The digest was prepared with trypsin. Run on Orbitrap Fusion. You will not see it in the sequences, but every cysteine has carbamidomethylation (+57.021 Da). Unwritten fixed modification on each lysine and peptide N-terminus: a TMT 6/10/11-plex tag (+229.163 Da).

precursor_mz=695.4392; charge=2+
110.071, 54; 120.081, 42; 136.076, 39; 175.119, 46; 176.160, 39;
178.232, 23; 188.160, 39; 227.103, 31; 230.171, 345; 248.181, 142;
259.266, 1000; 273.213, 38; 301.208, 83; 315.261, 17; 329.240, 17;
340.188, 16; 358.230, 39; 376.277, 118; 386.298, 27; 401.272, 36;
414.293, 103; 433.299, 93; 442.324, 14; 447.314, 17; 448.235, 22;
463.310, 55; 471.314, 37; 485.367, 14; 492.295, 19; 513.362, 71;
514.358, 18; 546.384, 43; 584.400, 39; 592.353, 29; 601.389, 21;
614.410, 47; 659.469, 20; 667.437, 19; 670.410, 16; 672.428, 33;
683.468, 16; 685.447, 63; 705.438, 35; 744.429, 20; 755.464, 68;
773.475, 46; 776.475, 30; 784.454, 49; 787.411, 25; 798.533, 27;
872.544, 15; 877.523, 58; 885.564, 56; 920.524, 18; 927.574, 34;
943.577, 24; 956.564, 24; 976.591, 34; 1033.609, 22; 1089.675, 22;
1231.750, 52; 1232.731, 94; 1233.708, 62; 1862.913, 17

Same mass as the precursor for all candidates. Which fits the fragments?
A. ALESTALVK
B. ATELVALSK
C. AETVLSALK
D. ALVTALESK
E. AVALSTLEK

ALVTALESK, labeled D. Per candidate, the matched b and y ions number 6 for A, 5 for B, 3 for C, 15 for D and 6 for E.

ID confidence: near certain
Marked peaks: [(376.28, "y1 +K"), (463.31, "y2 +S"), (592.35, "y3 +E"), (705.44, "y4 +L"), (776.48, "y5 +A"), (877.52, "y6 +T"), (976.59, "y7 +V"), (1089.68, "y8 +L"), (301.21, "b1 +A"), (414.29, "b2 +L"), (513.36, "b3 +V"), (614.41, "b4 +T"), (685.45, "b5 +A"), (798.53, "b6 +L"), (927.57, "b7 +E"), (667.44, "b5-H2O"), (273.21, "a1"), (386.30, "a2"), (485.37, "a3"), (230.17, "cleaved tag")]
Likely also present: QIIVSEGFIR, charge 2, m/z 695.92; its peaks: y1 175.12, b2 471.31, y4 492.30, b3 584.40, b4 683.47, y8 920.52, b7 956.56, y9 1033.61